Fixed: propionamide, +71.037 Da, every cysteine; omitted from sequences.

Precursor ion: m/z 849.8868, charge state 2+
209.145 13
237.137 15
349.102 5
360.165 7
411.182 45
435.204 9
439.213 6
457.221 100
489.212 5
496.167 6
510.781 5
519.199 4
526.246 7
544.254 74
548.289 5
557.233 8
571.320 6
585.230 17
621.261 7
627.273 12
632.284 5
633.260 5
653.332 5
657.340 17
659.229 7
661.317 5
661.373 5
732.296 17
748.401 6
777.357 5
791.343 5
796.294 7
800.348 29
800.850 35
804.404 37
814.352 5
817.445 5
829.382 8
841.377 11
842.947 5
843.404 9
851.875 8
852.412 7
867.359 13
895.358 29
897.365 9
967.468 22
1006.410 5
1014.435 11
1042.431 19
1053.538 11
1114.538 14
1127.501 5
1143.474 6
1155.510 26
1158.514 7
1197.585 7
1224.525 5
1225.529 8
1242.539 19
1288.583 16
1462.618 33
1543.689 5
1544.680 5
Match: VHCCFYFISPFGH (confidence 0.99)
Molecular formula: C81H107N19O18S2 | Theoretical neutral mass: 1697.7483 Da | Explained intensity: 76% | From protein: Septin-2 (SEPTIN2, Q15019) | Protein positions: 146-158
Peak identities:
mz,ion
457.221,y4
544.254,y5
411.182,b3
804.404,y7
800.850,y12²⁺ M+1
1462.618,y11
800.348,y12²⁺
895.358,b6
1155.510,b8
967.468,y8
1042.431,b7
1242.539,b9
657.340,y6
732.296,b5
585.230,b4
1288.583,y10
237.137,b2
1114.538,y9
867.359,a6
1014.435,a7
841.377,prec-NH3²⁺
557.233,a4
1225.529,b9-H2O M+1
526.246,y5-H2O
360.165,y3
659.229,CCFY internal
496.167,CCF internal
1224.525,b9-H2O
1544.680,b12 M+1
791.343,y12-H2O²⁺
349.102,CC internal
1543.689,b12

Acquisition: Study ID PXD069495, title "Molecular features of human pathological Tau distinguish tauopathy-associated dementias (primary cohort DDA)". The sample was obtained from Homo sapiens. Recorded for this sample: material: cerebral cortex; clinical group: chronic traumatic encephalopathy; extract: sarkosyl-insoluble fraction. Peptides were generated by digestion with trypsin. MS/MS acquired on timsTOF Pro.